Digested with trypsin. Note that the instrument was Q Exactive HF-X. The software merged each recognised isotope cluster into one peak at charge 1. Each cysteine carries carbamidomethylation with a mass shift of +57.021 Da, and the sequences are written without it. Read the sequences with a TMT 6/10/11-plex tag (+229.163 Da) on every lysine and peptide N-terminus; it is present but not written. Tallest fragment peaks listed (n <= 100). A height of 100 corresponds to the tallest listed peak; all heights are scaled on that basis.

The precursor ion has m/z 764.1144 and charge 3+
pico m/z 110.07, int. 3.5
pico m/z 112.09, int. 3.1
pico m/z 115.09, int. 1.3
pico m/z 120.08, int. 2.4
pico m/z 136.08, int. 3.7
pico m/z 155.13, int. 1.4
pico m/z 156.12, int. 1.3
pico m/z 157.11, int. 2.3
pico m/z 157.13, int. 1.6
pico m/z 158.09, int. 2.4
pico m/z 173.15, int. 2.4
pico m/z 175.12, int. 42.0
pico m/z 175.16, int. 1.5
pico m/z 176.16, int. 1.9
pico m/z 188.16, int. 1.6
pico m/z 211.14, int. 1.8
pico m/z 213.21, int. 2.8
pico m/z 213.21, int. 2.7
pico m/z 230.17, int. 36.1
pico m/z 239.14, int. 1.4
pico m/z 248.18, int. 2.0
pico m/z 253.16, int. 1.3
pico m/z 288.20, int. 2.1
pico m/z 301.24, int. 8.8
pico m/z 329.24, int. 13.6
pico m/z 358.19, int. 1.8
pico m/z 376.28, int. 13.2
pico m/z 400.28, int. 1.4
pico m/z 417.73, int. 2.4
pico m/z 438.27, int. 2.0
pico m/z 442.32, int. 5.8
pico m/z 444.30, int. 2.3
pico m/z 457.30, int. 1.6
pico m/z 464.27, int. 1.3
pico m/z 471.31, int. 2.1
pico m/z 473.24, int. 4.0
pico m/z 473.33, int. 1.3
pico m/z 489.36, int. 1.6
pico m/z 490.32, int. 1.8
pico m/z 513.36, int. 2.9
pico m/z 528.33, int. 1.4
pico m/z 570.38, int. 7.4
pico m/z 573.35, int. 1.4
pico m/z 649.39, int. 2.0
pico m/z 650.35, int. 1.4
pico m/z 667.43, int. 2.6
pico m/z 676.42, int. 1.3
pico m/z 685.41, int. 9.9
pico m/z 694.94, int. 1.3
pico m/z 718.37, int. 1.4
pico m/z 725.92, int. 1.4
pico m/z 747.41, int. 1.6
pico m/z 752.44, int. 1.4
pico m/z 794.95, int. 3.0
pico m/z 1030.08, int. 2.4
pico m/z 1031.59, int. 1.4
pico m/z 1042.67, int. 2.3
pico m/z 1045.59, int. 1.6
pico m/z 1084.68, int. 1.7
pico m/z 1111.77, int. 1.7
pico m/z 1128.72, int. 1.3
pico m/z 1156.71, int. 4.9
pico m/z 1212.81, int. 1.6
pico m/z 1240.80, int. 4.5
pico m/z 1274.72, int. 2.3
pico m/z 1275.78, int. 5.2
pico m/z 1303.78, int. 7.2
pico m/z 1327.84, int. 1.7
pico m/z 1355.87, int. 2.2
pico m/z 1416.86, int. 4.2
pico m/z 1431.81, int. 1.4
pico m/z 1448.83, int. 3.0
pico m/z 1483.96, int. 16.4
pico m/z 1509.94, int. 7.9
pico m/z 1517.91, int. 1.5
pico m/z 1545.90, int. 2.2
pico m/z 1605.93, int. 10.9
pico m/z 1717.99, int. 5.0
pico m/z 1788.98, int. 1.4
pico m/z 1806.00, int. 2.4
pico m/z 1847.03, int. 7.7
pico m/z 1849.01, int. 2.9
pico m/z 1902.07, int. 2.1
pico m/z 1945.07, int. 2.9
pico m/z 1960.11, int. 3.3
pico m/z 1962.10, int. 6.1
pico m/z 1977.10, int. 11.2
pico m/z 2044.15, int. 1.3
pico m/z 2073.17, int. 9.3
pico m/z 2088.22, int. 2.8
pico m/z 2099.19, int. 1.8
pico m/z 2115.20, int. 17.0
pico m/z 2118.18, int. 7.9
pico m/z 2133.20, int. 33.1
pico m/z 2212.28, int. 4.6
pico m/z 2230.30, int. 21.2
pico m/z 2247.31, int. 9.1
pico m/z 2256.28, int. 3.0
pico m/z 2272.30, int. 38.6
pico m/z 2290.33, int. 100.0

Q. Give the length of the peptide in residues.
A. Residue count: 16.

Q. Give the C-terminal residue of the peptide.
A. Arginine (R)

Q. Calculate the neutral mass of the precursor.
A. A neutral mass of 2289.321 Da follows from (m/z − 1.00728) × 3.

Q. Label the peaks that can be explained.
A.
- y1 +R, 175.12
- y3 +LR, 444.30
- y4 +E, 573.35
- y11, 1605.93
- y14 +AGD, 1849.01
- y15 +L, 1962.10
- b1 +V, 329.24
- b2 +L, 442.32
- b3 +A, 513.36
- b4 +G, 570.38
- b5 +D, 685.41
- b6 +K, 1042.67
- b7 +N, 1156.71
- b8 +F, 1303.78
- b9 +I, 1416.86
- b10 +T, 1517.91
- b12 +AE, 1717.99
- b13 +E, 1847.03
- b14 +L, 1960.11
- y1-H2O, 157.11
- y1-NH3, 158.09
- y11-NH3++, 794.95
- y15-NH3, 1945.07
- b15-NH3, 2099.19
- a1, 301.24
- a7, 1128.72
- a8, 1275.78
- precursor, 2290.33
- imm. R-NH3, 112.09
- imm. F, 120.08
- cleaved tag, 230.17

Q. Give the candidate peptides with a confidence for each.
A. VLAGDKNFITAEELRR
Certainty: confident, 99%

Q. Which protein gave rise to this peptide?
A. Alpha-actinin-4 (ACTN4, O43707), residues 854 to 869.

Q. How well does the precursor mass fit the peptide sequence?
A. That is an error of +0.1 ppm, since the calculated m/z is 764.1143.

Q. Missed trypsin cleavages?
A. 2; cleavage was missed after K6 and R15.